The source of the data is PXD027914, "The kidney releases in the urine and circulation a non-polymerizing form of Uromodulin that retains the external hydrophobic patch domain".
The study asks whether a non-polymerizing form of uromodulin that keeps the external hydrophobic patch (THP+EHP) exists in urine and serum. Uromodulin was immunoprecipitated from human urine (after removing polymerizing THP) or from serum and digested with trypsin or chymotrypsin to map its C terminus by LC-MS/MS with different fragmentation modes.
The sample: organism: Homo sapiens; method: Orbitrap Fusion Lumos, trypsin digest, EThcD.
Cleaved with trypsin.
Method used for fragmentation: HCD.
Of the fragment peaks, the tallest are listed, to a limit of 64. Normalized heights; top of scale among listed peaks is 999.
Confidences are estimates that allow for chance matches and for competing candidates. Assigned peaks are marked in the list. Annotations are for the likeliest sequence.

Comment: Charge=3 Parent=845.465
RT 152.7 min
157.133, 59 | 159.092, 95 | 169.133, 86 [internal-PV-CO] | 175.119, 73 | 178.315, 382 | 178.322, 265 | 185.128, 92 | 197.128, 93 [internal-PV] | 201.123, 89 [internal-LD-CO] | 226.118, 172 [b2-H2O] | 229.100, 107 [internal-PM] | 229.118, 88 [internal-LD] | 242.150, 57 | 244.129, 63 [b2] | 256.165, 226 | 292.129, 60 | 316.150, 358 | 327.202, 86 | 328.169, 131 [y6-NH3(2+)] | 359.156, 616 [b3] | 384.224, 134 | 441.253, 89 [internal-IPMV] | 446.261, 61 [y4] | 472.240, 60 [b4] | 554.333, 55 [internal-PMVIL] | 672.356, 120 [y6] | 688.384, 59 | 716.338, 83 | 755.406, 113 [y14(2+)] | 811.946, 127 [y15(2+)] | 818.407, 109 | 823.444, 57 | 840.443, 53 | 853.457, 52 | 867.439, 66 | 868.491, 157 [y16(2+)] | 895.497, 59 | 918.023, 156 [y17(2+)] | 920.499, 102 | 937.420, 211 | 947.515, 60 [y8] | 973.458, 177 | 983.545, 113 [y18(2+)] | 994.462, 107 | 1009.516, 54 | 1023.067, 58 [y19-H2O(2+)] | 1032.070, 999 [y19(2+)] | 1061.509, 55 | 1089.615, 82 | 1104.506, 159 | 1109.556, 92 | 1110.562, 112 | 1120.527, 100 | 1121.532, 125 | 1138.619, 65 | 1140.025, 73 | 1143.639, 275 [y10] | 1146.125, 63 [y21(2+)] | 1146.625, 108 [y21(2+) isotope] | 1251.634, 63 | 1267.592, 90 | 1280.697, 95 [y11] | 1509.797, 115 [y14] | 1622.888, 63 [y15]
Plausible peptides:
1) (+43.01)-SLDIPMVILGTAHPVKFPEAVEK - weak
2) (+43.01)-SLDLPMVILGTAHPVKFPEAVEK - weak
I/L variants: identical fragment masses.
Precursor neutral mass: 2533.373 Da